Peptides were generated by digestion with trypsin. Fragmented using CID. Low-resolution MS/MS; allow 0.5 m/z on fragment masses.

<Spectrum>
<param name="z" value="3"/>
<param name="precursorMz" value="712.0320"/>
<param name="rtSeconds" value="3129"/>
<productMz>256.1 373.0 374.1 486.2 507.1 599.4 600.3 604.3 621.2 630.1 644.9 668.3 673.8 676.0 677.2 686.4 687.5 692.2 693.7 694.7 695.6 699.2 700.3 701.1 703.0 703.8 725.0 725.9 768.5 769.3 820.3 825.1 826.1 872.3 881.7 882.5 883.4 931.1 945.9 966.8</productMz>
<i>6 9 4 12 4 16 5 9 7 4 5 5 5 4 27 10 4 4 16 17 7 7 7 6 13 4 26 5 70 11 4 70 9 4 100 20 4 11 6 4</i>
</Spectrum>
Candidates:
- DSAVLLSPYHVQEQGTYVK	50%
- DSAVILSPYHVQEQGTYVK	50%
Measured neutral mass: 2133.074 Da
What each peak is for the first candidate: 373.0 -> b4; 486.2 -> b5; 599.4 -> b6; 600.3 -> b6 13C; 644.9 -> y17^3; 686.4 -> b7; 687.5 -> b7 13C; 725.0 -> y12^2; 768.5 -> y13^2; 825.1 -> y14^2; 881.7 -> y15^2; 931.1 -> y16^2; 966.8 -> y17^2